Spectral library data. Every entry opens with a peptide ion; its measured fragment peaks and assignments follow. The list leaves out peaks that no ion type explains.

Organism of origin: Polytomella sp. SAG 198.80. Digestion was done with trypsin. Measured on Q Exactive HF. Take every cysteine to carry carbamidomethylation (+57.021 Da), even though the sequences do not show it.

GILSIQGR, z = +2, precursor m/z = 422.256
143.118 | 14 [a2]
171.113 | 5 [b2]
173.128 | 4 [internal LS-CO]
175.119 | 11 [y1]
201.123 | 4 [internal LS]
343.173 | 6 [y3-NH3]
360.198 | 25 [y3]
473.283 | 21 [y4]
542.301 | 8 [y5-H2O]
560.314 | 100 [y5]
655.387 | 7 [y6-H2O]
673.398 | 98 [y6]
Chance of being right: 0.98

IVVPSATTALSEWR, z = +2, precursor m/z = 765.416
175.119 | 1 [y1]
185.164 | 3 [a2]
213.159 | 5 [b2]
577.271 | 1 [y4]
609.805 | 5 [y11++]
690.349 | 4 [y5]
761.387 | 6 [y6]
862.439 | 11 [y7]
963.482 | 14 [y8]
1034.523 | 11 [y9]
1121.552 | 22 [y10]
1200.591 | 4 [y11-H2O]
1218.605 | 100 [y11]
1317.662 | 11 [y12]
Chance of being right: 0.99

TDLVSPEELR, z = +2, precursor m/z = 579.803
175.119 | 5 [y1]
217.082 | 9 [b2]
288.202 | 6 [y2]
330.166 | 11 [b3]
626.311 | 5 [y5-NH3]
643.340 | 35 [y5]
712.363 | 5 [y6-H2O]
730.372 | 100 [y6]
829.441 | 61 [y7]
942.533 | 20 [y8]
Chance of being right: 0.99

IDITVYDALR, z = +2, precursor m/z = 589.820
175.119 | 22 [y1]
201.123 | 7 [a2]
229.118 | 7 [b2]
359.239 | 17 [y3]
474.268 | 5 [y4]
581.304 | 19 [precursor-NH3++]
637.329 | 43 [y5]
736.399 | 41 [y6]
837.444 | 100 [y7]
891.432 | 36 [b8]
950.534 | 41 [y8]
1048.516 | 76 [y9-NH3]
1065.548 | 47 [y9]
Chance of being right: 0.90

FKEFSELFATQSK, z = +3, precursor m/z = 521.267
120.081 | 32 [imm. F]
129.102 | 7 [y1-H2O]
219.113 | 4 [internal FA]
230.113 | 4 [internal TQ]
234.144 | 10 [y2]
235.107 | 5 [internal FS]
276.168 | 4 [b2]
277.118 | 4 [internal EF]
345.174 | 14 [y3-NH3]
362.203 | 4 [y3]
364.152 | 5 [internal EFS]
405.211 | 7 [b3]
463.249 | 46 [y4]
493.192 | 4 [internal EFSE]
516.279 | 23 [y5-H2O]
534.288 | 80 [y5]
552.276 | 12 [b4]
621.294 | 18 [b5-H2O]
639.313 | 8 [b5]
681.356 | 100 [y6]
768.352 | 34 [b6]
794.433 | 15 [y7]
881.439 | 16 [b7]
Chance of being right: 0.99